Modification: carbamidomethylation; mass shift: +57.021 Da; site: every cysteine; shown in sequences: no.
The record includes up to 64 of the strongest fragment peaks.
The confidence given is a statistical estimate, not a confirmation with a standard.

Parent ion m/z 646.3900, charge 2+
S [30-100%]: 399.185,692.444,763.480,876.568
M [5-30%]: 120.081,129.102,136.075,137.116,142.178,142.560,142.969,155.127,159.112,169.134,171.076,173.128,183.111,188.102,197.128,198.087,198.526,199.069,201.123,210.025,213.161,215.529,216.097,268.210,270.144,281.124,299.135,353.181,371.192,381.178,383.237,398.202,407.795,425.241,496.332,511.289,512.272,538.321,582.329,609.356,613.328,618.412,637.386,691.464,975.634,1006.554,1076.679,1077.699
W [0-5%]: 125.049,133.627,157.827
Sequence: QSTVLAPVIDLK[Label:13C(6)15N(2)]
Chance of being right: 0.99
Also possible: none found
Modifications: a heavy SILAC label on K12
Formula: C52[13C]6H102N12[15N]2O18
Calculated monoisotopic mass: 1290.7639 Da
Cleavages seen: 9 of 11
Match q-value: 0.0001
Protein: Splicing factor 45 (RBM17, Q96I25)
Residues: 47-58
Stretches of unproven order: Q1-S2, P7-V8
Peaks accounted for: y1-H2O+ 137.116 | y1+ 155.127 | int PV-CO 169.134 | int TV-CO 173.128 | int TV-H2O 183.111 | a2+ 188.102 | int PV 197.128 | b2-H2O+ 198.087 | b2-NH3+ 199.069 | int TV 201.123 | int VL 213.161 | b2+ 216.097 | y2+ 268.210 | b3-H2O+ 299.135 | y3+ 383.237 | b4-H2O+ 398.202 | b4-NH3+ 399.185 | int PVID 425.241 | y4+ 496.332 | b5-H2O+ 511.289 | b5-NH3+ 512.272 | int PVIDL 538.321 | b6-H2O+ 582.329 | precursor-H2O++ 637.386 | y6+ 692.444 | y7+ 763.480 | y8+ 876.568 | y9+ 975.634 | b10-H2O+ 1006.554 | y10+ 1076.679

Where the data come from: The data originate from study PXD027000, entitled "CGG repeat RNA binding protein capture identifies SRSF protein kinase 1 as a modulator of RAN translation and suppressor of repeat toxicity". In terms of species, the sample is from Homo sapiens. Sample details: strain: HEK293T; material: cells; extract: FLAG pull-down of PP7-tagged RNA. The sample was digested using trypsin. Fragmentation by HCD; spectra measured on Orbitrap Fusion.